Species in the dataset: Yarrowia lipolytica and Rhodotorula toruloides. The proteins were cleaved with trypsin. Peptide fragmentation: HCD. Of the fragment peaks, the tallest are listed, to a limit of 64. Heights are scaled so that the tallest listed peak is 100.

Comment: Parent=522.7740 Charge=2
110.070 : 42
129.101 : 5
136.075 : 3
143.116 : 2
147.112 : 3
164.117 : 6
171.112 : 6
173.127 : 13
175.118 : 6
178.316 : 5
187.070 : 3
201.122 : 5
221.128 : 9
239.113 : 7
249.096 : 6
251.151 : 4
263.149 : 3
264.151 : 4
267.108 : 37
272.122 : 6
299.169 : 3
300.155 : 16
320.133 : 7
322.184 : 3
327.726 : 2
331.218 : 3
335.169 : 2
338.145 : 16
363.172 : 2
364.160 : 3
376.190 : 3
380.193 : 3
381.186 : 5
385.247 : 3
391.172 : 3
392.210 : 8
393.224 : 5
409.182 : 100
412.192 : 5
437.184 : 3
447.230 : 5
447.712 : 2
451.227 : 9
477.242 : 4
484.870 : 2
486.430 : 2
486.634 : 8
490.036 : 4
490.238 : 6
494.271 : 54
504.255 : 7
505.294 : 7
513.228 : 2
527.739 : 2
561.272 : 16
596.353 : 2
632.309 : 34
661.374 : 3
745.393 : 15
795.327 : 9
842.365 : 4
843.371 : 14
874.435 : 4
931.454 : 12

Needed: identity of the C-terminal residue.
R (arginine).

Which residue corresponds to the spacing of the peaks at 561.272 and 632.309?
The match is alanine (A): gap 71.037, residue mass 71.037.

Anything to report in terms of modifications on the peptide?
No, none.

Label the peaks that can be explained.
143.116 a2; 171.112 b2; 175.118 y1; 300.155 b3; 376.190 y3; 447.230 y4; 561.272 y5; 632.309 y6; 745.393 y7; 874.435 y8; 931.454 y9

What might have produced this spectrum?
LGEIANANSR
Estimated confidence: very high, 99%

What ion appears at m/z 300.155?
For m/z 300.155, the assignment is b3: the first 3 residues (LGE), charge 1+.

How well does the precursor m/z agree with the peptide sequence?
Expected m/z 522.7753; deviation -2.4 ppm.

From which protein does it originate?
60S ribosomal protein l19 (Rt10032_c01g0106, A0A511K6X1, Rhodotorula toruloides), residues 29 to 38 (not unique: other genes encoding it, 2).